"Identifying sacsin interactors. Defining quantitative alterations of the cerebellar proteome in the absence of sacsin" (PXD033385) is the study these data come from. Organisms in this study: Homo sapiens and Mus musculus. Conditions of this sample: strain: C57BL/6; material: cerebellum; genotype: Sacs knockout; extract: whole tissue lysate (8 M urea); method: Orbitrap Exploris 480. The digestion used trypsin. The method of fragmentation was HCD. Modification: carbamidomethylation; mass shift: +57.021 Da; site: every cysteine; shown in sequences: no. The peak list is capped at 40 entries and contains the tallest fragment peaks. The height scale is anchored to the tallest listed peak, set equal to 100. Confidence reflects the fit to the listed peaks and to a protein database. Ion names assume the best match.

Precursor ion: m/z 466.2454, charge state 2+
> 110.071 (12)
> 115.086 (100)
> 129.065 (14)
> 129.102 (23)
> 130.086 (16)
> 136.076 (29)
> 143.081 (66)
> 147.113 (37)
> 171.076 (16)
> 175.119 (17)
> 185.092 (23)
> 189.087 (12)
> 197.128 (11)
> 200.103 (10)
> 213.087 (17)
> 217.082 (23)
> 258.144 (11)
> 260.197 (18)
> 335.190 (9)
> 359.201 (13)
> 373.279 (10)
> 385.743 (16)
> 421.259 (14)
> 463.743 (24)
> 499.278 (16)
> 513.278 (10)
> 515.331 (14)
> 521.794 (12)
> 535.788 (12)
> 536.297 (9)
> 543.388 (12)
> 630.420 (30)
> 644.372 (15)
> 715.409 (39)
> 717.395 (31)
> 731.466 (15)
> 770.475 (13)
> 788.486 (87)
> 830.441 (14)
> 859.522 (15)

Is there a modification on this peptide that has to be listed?
Modifications to report: none.

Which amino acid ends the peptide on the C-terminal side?
R, arginine.

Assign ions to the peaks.
mz,ion
175.119,y1
189.087,a2
217.082,b2
515.331,y4
644.372,y5
715.409,y6
830.441,y7

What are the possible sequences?
TDAENLLR (prob. 0.99)
Likely interfering peptide: AAGTSGLILK (2+), giving b2 143.081, y1 147.113, b3 200.103, y2 260.197, y3 373.279, y5 543.388, y6 630.420, y7 731.466, y8 788.486, y9 859.522